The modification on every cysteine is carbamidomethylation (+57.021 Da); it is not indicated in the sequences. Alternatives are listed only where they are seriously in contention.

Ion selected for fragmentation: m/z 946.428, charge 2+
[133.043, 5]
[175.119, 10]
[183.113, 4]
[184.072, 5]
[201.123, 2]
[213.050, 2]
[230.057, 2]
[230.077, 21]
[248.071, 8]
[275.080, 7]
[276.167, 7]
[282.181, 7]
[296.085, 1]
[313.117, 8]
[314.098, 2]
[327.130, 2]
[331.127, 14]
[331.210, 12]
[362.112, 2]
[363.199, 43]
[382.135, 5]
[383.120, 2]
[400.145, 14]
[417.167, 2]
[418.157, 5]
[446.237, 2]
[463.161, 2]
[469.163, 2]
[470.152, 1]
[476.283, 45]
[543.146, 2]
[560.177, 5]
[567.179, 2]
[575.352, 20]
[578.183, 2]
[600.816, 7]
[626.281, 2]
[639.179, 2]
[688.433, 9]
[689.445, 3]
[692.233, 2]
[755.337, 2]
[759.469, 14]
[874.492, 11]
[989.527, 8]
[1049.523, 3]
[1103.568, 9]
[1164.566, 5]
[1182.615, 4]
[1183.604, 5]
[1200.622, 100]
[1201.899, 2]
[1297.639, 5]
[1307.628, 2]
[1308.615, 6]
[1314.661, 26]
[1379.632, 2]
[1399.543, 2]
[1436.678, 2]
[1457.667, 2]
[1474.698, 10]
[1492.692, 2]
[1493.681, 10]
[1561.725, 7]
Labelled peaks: 175.119 = y1 +R | 276.167 = y2 +T | 363.199 = y3 +S | 476.283 = y4 +I | 575.352 = y5 +V | 688.433 = y6 +L | 759.469 = y7 +A | 874.492 = y8 +D | 989.527 = y9 +D | 1103.568 = y10 +N | 1200.622 = y11 +P | 600.816 = y11(2+) | 1314.661 = y12 +N | 1474.698 = y13 +C | 1561.725 = y14 +S | 230.077 = b2 +ND | 331.127 = b3 +T | 418.157 = b4 +S | 578.183 = b5 +C | 692.233 = b6 +N | 1182.615 = y11-H2O | 1183.604 = y11-NH3 | 1297.639 = y12-NH3 | 1457.667 = y13-NH3 | 213.050 = b2-NH3 | 313.117 = b3-H2O | 314.098 = b3-NH3 | 400.145 = b4-H2O | 560.177 = b5-H2O | 1399.543 = b13-NH3 | 183.113 = internal IS-H2O | 201.123 = internal IS | 230.057 = internal SC-H2O | 248.071 = internal SC | 275.080 = internal CN | 327.130 = internal PND | 362.112 = internal SCN | 463.161 = internal TSCN | 626.281 = internal PNDDAL | 133.043 = immonium C(cam)
Sequence: NDTSCNPNDDALVISTR
Confidence: high, 99%
Calculated mass: 1890.8378 Da
Intensity explained: 85%
From protein: Lipoprotein (MXAN_1342, Q1DCM4)
Residues: 382-398
Protein's organism: Myxococcus xanthus
Order not shown by the fragments: N1-D2

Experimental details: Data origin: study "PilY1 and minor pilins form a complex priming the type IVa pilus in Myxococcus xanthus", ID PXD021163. Sampled organism(s): Myxococcus xanthus DK 1622. Conditions of this sample: strain: DK1622 derivative. Protein cleavage by trypsin. The spectra were recorded on Q Exactive.